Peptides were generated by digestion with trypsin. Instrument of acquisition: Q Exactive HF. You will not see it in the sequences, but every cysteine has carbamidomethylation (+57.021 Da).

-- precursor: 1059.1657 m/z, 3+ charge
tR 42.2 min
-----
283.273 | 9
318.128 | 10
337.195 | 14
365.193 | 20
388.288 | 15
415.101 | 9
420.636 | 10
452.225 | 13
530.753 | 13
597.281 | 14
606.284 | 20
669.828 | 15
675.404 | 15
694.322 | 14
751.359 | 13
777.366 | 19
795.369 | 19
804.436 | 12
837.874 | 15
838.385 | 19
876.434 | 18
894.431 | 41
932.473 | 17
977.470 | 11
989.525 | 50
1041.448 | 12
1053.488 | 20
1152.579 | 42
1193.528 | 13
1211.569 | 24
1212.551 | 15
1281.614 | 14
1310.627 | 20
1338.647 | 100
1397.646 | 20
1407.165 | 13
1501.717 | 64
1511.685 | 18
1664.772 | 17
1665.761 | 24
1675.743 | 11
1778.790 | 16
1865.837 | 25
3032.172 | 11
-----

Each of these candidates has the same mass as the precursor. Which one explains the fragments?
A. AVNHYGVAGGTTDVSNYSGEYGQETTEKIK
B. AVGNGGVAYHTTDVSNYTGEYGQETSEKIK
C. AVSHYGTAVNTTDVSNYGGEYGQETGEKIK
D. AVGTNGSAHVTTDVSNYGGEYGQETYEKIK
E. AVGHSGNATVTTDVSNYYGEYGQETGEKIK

E, peptide AVGHSGNATVTTDVSNYYGEYGQETGEKIK. Matched b and y fragment ions: 1 for A, 1 for B, 8 for C, 15 for D and 24 for E.

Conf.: 0.99
Peak labels:
m/z 388.288: y3
m/z 675.404: y6
m/z 804.436: y7
m/z 989.525: y9
m/z 1152.579: y10
m/z 1281.614: y11
m/z 1338.647: y12
m/z 669.828: y12 2+
m/z 1501.717: y13
m/z 751.359: y13 2+
m/z 1664.772: y14
m/z 1778.790: y15
m/z 1865.837: y16
m/z 365.193: b4
m/z 452.225: b5
m/z 694.322: b8
m/z 795.369: b9
m/z 894.431: b10
m/z 1211.569: b13
m/z 606.284: b13 2+
m/z 1310.627: b14
m/z 1397.646: b15
m/z 1511.685: b16
m/z 837.874: b17 2+
m/z 777.366: b9-H2O
m/z 876.434: b10-H2O
m/z 977.470: b11-H2O
m/z 1193.528: b13-H2O
m/z 597.281: b13-H2O 2+
m/z 337.195: a4
m/z 1053.488: parent-NH3 3+
m/z 318.128: internal-TTD